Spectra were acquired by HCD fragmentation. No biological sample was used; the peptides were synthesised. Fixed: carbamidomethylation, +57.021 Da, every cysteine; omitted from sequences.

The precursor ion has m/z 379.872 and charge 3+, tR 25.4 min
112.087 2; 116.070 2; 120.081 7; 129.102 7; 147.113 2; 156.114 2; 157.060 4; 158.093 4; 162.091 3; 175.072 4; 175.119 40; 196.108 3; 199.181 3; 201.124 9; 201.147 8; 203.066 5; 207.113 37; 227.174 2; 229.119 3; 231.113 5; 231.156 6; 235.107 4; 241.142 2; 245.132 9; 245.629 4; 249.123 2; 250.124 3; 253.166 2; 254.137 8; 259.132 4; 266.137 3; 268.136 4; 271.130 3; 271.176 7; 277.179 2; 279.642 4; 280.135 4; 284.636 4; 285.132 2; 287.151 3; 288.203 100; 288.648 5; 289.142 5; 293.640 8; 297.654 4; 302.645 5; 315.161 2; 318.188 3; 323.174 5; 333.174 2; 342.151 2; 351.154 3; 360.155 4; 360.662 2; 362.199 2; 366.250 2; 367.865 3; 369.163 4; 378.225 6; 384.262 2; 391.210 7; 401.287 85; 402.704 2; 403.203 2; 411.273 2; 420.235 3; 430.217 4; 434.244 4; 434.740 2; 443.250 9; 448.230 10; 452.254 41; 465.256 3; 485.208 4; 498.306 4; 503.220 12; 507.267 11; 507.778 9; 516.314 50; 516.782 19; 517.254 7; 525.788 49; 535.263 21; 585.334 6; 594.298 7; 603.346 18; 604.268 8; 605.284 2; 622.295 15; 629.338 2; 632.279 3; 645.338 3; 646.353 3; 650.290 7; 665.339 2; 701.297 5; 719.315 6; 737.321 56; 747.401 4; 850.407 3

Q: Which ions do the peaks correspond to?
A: R-NH3 immonium 112.087, F immonium 120.081, SS-H2O internal 157.060, y_1-NH3 158.093, SS internal 175.072, y_1 175.119, b_3++ 196.108, LI-CO internal 199.181, DL-CO internal 201.124, y_3++ 201.147, SD internal 203.066, a_2 207.113, LI internal 227.174, DL internal 229.119, b_2 235.107, b_5-H2O++ 259.132, b_5++ 268.136, y_2-NH3 271.176, y_2 288.203, b_6-H2O++ 302.645, b_7-H2O++ 360.155, b_7++ 369.163, y_3-NH3 384.262, b_3 391.210, y_3 401.287, a_4 420.235, b_4-H2O 430.217, y_8-H2O++ 443.250, b_4 448.230, y_8++ 452.254, y_4-H2O 498.306, a_5 507.267, y_4 516.314, y_9-H2O++ 516.782, b_5-H2O 517.254, y_9++ 525.788, b_5 535.263, y_5-H2O 585.334, a_6 594.298, y_5 603.346, b_6 622.295, b_7-H2O 719.315, b_7 737.321, y_7 747.401, b_8 850.407

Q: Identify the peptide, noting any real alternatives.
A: SFRGSSDLIR
Conf.: near certain, 99%

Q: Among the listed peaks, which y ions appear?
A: y1, y2, y3, y4, y5, y7, y8 and y9.